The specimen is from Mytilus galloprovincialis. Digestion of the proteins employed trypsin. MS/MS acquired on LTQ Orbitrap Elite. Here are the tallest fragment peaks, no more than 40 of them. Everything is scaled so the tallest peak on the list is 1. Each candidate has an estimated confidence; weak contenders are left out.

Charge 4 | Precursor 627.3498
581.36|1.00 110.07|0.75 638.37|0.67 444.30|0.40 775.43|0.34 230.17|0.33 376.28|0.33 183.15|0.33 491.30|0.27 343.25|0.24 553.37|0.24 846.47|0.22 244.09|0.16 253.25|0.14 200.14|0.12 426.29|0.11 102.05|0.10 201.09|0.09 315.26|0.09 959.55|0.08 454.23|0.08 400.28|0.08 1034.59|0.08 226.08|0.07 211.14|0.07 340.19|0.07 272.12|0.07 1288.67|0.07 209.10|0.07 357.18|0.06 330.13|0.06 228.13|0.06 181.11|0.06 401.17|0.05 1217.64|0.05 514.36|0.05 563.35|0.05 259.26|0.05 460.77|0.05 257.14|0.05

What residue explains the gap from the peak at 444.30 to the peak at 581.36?
Subtraction gives 137.06, which matches the residue mass of histidine (H) (137.06).

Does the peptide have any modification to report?
Yes, the peptide is modified: a TMT 6/10/11-plex tag on the N-terminus and a TMT 6/10/11-plex tag on K18.

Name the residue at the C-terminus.
The residue is lysine (K).

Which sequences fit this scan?
[+229.1629]-LTHPIENIAAEEIAHFDK[+229.1629] (almost certain, 99%)

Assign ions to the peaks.
y1 376.28, y2 491.30, y3 638.37, y4 775.43, y5 846.47, y6 959.55, y8 1217.64, y9 1288.67, b1 343.25, b2 444.30, b3 581.36, b6 2+ 460.77, b7 1034.59, b2-H2O 426.29, b3-H2O 563.35, a1 315.26, a3 553.37, internal AH-CO 181.11, internal PI-CO 183.15, internal NI-CO 200.14, internal AE 201.09, internal AH 209.10, internal PI 211.14, internal EN-H2O 226.08, internal NI 228.13, internal EN 244.09, internal AAE 272.12, internal AEE 330.13, internal PIE 340.19, internal IEN 357.18, internal AAEE 401.17, internal PIEN 454.23, imm. E 102.05, imm. H 110.07, cleaved tag 230.17

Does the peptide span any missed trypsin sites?
No, none.

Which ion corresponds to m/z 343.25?
Ion: b1. m/z: 343.25. Corresponds to the first residue (L), charge 1+.

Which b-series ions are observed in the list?
b1, b2, b3, b6 and b7.